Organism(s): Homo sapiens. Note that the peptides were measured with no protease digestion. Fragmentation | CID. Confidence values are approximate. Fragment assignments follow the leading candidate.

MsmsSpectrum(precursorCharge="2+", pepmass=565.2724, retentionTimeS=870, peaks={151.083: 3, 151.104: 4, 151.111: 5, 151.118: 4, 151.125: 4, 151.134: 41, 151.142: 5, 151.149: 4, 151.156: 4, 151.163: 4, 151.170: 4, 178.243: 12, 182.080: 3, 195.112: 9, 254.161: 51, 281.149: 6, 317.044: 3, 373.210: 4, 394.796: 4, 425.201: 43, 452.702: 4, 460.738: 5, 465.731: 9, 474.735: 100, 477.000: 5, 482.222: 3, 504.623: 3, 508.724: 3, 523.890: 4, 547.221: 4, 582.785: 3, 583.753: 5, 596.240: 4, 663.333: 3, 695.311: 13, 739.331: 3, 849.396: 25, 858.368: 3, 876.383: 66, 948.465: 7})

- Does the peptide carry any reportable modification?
  No modification to report.

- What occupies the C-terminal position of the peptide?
  Tyrosine, i.e. Y.

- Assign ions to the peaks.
  182.080 [y1], 254.161 [b2], 281.149 [y2], 373.210 [b3-H2O], 425.201 [b8 2+], 465.731 [b9-H2O 2+], 474.735 [b9 2+], 663.333 [b6], 739.331 [y7], 849.396 [b8], 858.368 [y8-H2O], 876.383 [y8], 948.465 [b9]

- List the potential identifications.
  * RPHSANGEVY, high, 99%